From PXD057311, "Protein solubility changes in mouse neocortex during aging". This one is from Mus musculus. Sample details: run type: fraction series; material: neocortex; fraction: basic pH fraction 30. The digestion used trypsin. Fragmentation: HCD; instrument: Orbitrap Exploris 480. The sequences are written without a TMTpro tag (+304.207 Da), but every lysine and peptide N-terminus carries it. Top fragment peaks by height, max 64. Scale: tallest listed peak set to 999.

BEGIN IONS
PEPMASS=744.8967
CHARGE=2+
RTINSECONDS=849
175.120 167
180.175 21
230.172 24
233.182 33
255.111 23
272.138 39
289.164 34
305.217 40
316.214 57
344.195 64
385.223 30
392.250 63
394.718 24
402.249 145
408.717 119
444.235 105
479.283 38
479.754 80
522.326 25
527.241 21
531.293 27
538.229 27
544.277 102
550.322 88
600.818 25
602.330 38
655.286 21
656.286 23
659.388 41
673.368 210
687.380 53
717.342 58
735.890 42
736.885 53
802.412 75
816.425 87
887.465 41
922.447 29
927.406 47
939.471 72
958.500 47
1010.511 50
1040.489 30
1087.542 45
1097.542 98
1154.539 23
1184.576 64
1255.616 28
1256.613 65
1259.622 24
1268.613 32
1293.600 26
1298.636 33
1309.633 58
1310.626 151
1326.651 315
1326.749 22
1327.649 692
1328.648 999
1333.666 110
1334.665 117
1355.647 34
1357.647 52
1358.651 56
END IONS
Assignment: SSAHEAAELNR
Probability: 0.99
PTMs: only the fixed ones
Formula: C55[13C]7H102N18[15N]2O22
Calculated monoisotopic mass: 1487.7653 Da
Error: +9.1 ppm
Backbone bonds with an ion: 10 of 10
Taxon: Mus musculus
Neutral mass: 1487.779 Da
Residues the ladder does not order: none
Fragment annotation: 673.368 [y6], 175.120 [y1], 402.249 [y3], 408.717 [b5^2], 444.235 [b6^2], 544.277 [b8^2], 1097.542 [y10], 550.322 [b3], 816.425 [b5], 479.754 [b7^2], 802.412 [y7], 939.471 [y8], 392.250 [b1], 687.380 [b4], 1010.511 [y9], 958.500 [b7], 1087.542 [b8], 735.890 [parent-H2O^2], 887.465 [b6], 659.388 [a4], 305.217 [cleaved tag], 272.138 [y2-NH3], 602.330 [y5], 479.283 [b2], 289.164 [y2], 385.223 [y3-NH3], 922.447 [y8-NH3], 531.293 [y4], 600.818 [b9^2], 522.326 [a3]